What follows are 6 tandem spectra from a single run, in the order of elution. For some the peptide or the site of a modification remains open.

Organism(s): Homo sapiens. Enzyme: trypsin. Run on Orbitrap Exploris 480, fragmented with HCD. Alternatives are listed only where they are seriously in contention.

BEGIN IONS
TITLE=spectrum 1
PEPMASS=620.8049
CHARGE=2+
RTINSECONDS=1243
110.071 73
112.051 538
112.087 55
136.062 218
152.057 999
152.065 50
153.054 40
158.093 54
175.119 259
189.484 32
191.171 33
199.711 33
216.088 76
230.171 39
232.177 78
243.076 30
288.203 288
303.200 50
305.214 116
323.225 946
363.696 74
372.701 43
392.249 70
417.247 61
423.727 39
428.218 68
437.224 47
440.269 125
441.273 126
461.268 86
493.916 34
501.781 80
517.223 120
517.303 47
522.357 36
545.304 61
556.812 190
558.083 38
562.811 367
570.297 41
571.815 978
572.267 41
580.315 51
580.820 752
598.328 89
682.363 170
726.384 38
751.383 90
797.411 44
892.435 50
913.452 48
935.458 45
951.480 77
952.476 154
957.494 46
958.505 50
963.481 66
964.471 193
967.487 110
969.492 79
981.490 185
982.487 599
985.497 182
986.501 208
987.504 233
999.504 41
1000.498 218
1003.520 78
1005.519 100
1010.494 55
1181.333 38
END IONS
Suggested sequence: [TMTpro]-SS[Phospho]HQELR
How sure: 0.98
Also possible: none close
Theoretical neutral mass: 1239.5934 Da
Explained intensity: 24%
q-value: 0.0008
From protein: Rho guanine nucleotide exchange factor 17 (ARHGEF17, Q96PE2)
Peak annotations:
| m/z | ion |
|---|---|
| 175.119 | y_1 +R |
| 288.203 | y_2 +L |
| 417.247 | y_3 +E |
| 545.304 | y_4 +Q |
| 682.363 | y_5 +H |
| 392.249 | b_1 +[TMTpro]-S |
| 158.093 | y_1-NH3 |
| 751.383 | y_6-H3PO4 |
| 461.268 | b_2-H3PO4 |
| 598.328 | b_3-H3PO4 |
| 726.384 | b_4-H3PO4 |
| 363.696 | b_4-H3PO4++ |
| 428.218 | b_5-H3PO4++ |
| 571.815 | p-H3PO4++ |
| 110.071 | imm. H |
| 112.087 | imm. R-NH3 |
| 305.214 | whole tag |

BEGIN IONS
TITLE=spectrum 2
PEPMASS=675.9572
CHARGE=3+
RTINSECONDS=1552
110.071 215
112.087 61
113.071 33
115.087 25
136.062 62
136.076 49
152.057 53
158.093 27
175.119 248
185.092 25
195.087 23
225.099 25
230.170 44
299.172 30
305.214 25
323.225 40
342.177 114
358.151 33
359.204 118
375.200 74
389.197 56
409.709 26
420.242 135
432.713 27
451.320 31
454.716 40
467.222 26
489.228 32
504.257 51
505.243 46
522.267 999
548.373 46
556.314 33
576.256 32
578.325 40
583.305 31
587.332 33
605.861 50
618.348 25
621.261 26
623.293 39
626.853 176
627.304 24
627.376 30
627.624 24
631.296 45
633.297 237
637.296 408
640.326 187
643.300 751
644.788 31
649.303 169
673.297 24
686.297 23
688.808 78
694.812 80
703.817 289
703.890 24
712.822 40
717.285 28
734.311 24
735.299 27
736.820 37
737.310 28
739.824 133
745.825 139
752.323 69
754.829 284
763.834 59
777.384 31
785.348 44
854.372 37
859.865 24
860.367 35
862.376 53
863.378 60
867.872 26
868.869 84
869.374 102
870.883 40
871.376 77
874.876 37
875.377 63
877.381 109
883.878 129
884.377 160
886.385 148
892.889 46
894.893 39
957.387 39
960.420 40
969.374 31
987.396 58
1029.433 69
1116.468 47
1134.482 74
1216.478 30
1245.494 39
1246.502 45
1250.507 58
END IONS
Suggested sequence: [TMTpro]-DYGHSSS[Phospho]RDDYPSR
How sure: 0.55
Also possible: [TMTpro]-DYGHSS[Phospho]SRDDYPSR [0.30]; [TMTpro]-DYGHS[Phospho]SSRDDYPSR [0.10]
Peak annotations for the leading candidate:
| m/z | ion |
|---|---|
| 175.119 | y_1 +R |
| 359.204 | y_3 +PS |
| 522.267 | y_4 +Y |
| 637.296 | y_5 +D |
| 752.323 | y_6 +D |
| 454.716 | y_7++ +R |
| 420.242 | b_1 +[TMTpro]-D |
| 583.305 | b_2 +Y |
| 640.326 | b_3 +G |
| 777.384 | b_4 +H |
| 389.197 | b_4++ |
| 432.713 | b_5++ +S |
| 158.093 | y_1-NH3 |
| 342.177 | y_3-NH3 |
| 504.257 | y_4-H2O |
| 505.243 | y_4-NH3 |
| 734.311 | y_6-H2O |
| 735.299 | y_6-NH3 |
| 489.228 | y_8-H3PO4++ |
| 576.256 | y_10-H3PO4++ |
| 644.788 | y_11-H3PO4++ |
| 673.297 | y_12-H3PO4++ |
| 754.829 | y_13-H3PO4++ |
| 467.222 | b_6-H2O++ |
| 703.817 | b_10-H3PO4++ |
| 785.348 | b_11-H3PO4++ |
| 643.300 | p-H3PO4+++ |
| 185.092 | int PS |
| 195.087 | int GH |
| 225.099 | int HS |
| 358.151 | int YGH |
| 110.071 | imm. H |
| 112.087 | imm. R-NH3 |
| 136.076 | imm. Y |
| 305.214 | whole tag |

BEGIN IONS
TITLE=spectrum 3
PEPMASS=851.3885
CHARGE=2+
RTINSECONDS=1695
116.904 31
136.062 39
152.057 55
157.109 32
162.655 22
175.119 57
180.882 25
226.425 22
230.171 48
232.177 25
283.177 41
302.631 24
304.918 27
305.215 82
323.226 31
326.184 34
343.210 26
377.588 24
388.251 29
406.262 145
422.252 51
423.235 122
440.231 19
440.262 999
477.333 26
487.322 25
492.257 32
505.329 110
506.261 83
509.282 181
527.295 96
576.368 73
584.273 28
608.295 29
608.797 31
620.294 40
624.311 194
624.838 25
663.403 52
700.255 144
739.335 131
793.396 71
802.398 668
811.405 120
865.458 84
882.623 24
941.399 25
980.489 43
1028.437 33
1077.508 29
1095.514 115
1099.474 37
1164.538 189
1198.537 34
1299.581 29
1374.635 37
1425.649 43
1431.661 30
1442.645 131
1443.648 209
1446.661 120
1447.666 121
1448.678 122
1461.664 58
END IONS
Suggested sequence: [TMTpro]-TVASSDDDS[Phospho]PPAR
How sure: 0.99
Also possible: none close
Theoretical neutral mass: 1700.7579 Da
Explained intensity: 63%
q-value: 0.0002
From protein: B-cell CLL/lymphoma 9 protein (BCL9, O00512)
Peak annotations:
| m/z | ion |
|---|---|
| 175.119 | y_1 +R |
| 343.210 | y_3 +PA |
| 440.262 | y_4 +P |
| 406.262 | b_1 +[TMTpro]-T |
| 505.329 | b_2 +V |
| 576.368 | b_3 +A |
| 663.403 | b_4 +S |
| 865.458 | b_6 +SD |
| 980.489 | b_7 +D |
| 1095.514 | b_8 +D |
| 157.109 | y_1-H2O |
| 326.184 | y_3-NH3 |
| 422.252 | y_4-H2O |
| 423.235 | y_4-NH3 |
| 509.282 | y_5-H3PO4 |
| 624.311 | y_6-H3PO4 |
| 739.335 | y_7-H3PO4 |
| 941.399 | y_9-H3PO4 |
| 1028.437 | y_10-H3PO4 |
| 1099.474 | y_11-H3PO4 |
| 1198.537 | y_12-H3PO4 |
| 487.322 | b_2-H2O |
| 1077.508 | b_8-H2O |
| 1164.538 | b_9-H3PO4 |
| 477.333 | a_2 |
| 802.398 | p-H3PO4++ |
| 305.215 | whole tag |

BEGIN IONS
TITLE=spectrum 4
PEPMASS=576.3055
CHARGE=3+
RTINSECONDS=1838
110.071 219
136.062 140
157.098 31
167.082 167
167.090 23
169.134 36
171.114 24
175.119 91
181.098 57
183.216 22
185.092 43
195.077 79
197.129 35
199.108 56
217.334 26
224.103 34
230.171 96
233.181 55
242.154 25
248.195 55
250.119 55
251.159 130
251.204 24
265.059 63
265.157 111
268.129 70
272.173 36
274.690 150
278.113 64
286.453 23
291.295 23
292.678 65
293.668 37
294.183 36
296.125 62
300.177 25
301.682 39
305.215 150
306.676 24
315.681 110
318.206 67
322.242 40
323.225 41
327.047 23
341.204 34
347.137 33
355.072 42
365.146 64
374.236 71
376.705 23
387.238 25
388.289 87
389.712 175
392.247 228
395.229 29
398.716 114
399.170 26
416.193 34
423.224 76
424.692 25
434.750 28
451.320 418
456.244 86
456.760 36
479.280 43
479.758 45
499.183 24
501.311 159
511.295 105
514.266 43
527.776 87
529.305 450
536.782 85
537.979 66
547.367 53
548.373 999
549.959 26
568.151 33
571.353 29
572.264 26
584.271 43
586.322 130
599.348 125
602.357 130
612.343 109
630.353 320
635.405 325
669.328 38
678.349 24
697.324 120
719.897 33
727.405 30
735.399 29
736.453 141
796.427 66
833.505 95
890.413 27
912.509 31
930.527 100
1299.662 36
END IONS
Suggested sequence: [TMTpro]-SHTPS[Phospho]PTSPK[TMTpro]
How sure: 0.99
Also possible: none close
Theoretical neutral mass: 1725.8948 Da
Explained intensity: 57%
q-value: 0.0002
From protein: Adenylyl cyclase-associated protein 2 (CAP2, P40123)
Peak annotations:
| m/z | ion |
|---|---|
| 451.320 | y_1 +K[TMTpro] |
| 548.373 | y_2 +P |
| 274.690 | y_2++ |
| 635.405 | y_3 +S |
| 318.206 | y_3++ |
| 736.453 | y_4 +T |
| 833.505 | y_5 +P |
| 392.247 | b_1 +[TMTpro]-S |
| 529.305 | b_2 +H |
| 265.157 | b_2++ |
| 630.353 | b_3 +T |
| 315.681 | b_3++ |
| 727.405 | b_4 +P |
| 511.295 | b_2-H2O |
| 612.343 | b_3-H2O |
| 306.676 | b_3-H2O++ |
| 796.427 | b_5-H3PO4 |
| 398.716 | b_5-H3PO4++ |
| 501.311 | a_2 |
| 602.357 | a_3 |
| 157.098 | int SP-CO |
| 167.082 | int SP-H2O |
| 171.114 | int TP-CO |
| 181.098 | int TP-H2O |
| 185.092 | int SP |
| 199.108 | int TP |
| 265.059 | int PS[Phospho] |
| 110.071 | imm. H |
| 305.215 | whole tag |

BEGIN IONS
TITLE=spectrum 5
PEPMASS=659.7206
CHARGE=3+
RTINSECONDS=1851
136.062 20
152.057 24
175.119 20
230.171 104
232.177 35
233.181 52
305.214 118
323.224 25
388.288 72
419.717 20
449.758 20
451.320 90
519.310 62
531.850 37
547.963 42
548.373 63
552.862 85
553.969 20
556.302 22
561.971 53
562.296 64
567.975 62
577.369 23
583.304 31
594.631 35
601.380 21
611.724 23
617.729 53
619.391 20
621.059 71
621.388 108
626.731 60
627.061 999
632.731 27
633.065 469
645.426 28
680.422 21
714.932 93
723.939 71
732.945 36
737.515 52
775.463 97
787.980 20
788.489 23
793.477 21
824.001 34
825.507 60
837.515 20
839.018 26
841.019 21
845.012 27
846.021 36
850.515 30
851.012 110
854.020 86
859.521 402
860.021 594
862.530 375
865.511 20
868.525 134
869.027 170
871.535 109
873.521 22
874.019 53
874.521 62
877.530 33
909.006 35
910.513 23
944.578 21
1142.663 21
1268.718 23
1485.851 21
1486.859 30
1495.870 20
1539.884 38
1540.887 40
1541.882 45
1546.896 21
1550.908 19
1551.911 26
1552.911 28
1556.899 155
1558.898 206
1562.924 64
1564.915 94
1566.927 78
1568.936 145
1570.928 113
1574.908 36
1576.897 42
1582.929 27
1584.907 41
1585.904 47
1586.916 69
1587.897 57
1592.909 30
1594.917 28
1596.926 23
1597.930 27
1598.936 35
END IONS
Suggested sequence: [TMTpro]-K[TMTpro]GPGRPTGS[Phospho]K[TMTpro]
How sure: 0.95
Also possible: [TMTpro]-K[TMTpro]GPGRPT[Phospho]GSK[TMTpro] [0.05]
Theoretical neutral mass: 1976.1390 Da
Explained intensity: 22%
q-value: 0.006
From protein: High mobility group protein B2 (HMGB2, P26583)
Peak annotations for the leading candidate:
| m/z | ion |
|---|---|
| 451.320 | y_1 +K[TMTpro] |
| 737.515 | b_1 +[TMTpro]-K[TMTpro] |
| 552.862 | b_5++ |
| 601.380 | b_6++ +P |
| 680.422 | b_8++ +TG |
| 577.369 | y_3-H3PO4 |
| 775.463 | y_5-H3PO4 |
| 583.304 | y_8-H2O++ |
| 1142.663 | y_9-H3PO4 |
| 714.932 | b_9-H3PO4++ |
| 627.061 | p-H3PO4+++ |
| 305.214 | whole tag |

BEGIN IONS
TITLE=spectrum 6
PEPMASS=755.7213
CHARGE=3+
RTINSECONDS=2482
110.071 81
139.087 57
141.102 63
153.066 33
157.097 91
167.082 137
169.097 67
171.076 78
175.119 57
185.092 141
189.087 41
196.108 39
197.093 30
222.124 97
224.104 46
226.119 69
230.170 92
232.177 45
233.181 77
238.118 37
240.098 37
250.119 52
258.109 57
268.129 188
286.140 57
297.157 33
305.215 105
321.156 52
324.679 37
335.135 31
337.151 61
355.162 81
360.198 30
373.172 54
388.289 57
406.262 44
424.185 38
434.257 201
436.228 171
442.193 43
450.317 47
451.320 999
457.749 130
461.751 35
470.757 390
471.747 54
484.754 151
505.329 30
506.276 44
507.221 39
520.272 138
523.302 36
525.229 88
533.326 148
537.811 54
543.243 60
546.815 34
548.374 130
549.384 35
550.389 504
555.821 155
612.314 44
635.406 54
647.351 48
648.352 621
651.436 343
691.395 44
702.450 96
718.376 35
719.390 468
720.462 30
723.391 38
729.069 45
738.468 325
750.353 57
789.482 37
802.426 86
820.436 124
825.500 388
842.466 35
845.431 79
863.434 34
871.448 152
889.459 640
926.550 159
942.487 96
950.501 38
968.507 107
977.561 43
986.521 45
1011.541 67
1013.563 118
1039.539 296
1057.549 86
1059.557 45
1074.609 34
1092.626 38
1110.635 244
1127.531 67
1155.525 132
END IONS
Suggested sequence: [TMTpro]-EVDATS[Phospho]PAPSTSSTVK[TMTpro]
How sure: 0.99
Also possible: none close
Theoretical neutral mass: 2264.1434 Da
Explained intensity: 58%
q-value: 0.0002
From protein: Gamma-interferon-inducible protein 16 (IFI16, Q16666)
Peak annotations:
| m/z | ion |
|---|---|
| 451.320 | y_1 +K[TMTpro] |
| 550.389 | y_2 +V |
| 651.436 | y_3 +T |
| 738.468 | y_4 +S |
| 825.500 | y_5 +S |
| 926.550 | y_6 +T |
| 1110.635 | y_8 +PS |
| 555.821 | y_8++ |
| 434.257 | b_1 +[TMTpro]-E |
| 533.326 | b_2 +V |
| 648.352 | b_3 +D |
| 719.390 | b_4 +A |
| 820.436 | b_5 +T |
| 1155.525 | b_8 +S[Phospho]PA |
| 720.462 | y_4-H2O |
| 1092.626 | y_8-H2O |
| 546.815 | y_8-H2O++ |
| 802.426 | b_5-H2O |
| 889.459 | b_6-H3PO4 |
| 1057.549 | b_8-H3PO4 |
| 406.262 | a_1 |
| 505.329 | a_2 |
| 691.395 | a_4 |
| 1127.531 | a_8 |
| 141.102 | int PA-CO |
| 157.097 | int PS-CO |
| 167.082 | int PS-H2O |
| 169.097 | int PA |
| 171.076 | int ST-H2O |
| 185.092 | int PS |
| 189.087 | int ST |
| 286.140 | int VDA |
| 373.172 | int PSTS |
| 305.215 | whole tag |